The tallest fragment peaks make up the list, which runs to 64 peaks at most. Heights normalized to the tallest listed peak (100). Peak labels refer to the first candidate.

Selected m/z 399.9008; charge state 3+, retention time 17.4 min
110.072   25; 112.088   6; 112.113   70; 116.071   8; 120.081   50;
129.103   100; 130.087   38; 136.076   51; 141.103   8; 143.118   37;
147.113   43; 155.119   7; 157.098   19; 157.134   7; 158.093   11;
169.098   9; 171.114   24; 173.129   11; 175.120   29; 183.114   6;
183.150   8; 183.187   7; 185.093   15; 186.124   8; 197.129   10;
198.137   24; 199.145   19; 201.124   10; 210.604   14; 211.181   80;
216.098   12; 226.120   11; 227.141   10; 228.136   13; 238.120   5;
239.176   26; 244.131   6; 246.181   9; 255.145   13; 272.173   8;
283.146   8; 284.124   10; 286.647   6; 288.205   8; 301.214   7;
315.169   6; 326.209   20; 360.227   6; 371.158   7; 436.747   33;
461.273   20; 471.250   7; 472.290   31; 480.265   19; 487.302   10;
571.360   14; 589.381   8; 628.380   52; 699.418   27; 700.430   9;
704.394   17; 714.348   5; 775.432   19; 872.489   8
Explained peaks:
* 147.113 = y1 +K
* 246.181 = y2 +V
* 360.227 = y3 +N
* 461.273 = y4 +T
* 704.394 = y6 +DK
* 775.432 = y7 +A
* 872.489 = y8 +P
* 436.747 = y8^2
* 480.265 = y9^2 +S
* 239.176 = b2 +[Delta:H(2)C(2)]-VL
* 326.209 = b3 +S
* 129.103 = y1-18
* 130.087 = y1-17
* 571.360 = y5-18
* 211.181 = a2
* 284.124 = internal-PAD
* 315.169 = internal-ADK
* 371.158 = internal-SPAD
Sequence: [Delta:H(2)C(2)]-VLSPADKTNVK
Match probability: 85%
Other contenders: anything else (confidence 15%)
Modifications: an acetaldehyde adduct on the N-terminus
Intensity explained: 39%
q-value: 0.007
Protein: Hemoglobin subunit alpha (HBA1, P69905)

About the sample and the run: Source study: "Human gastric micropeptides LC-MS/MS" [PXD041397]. The sample is from Homo sapiens. Noncanonical micropeptides were sought in human gastric tissues and cell lines using ultrafiltration-based LC-MS/MS. Normal and gastric cancer tissues, plus cell lines, were fractionated by molecular weight cutoff. Tissue powder lysed in urea/thiourea buffer, ultrafiltration (3-10 kDa and <3 kDa fractions), trypsin digestion, C18 nanoLC, Orbitrap data-dependent MS/MS. The peptides result from digestion with trypsin. For these measurements the instrument was Orbitrap Fusion Lumos.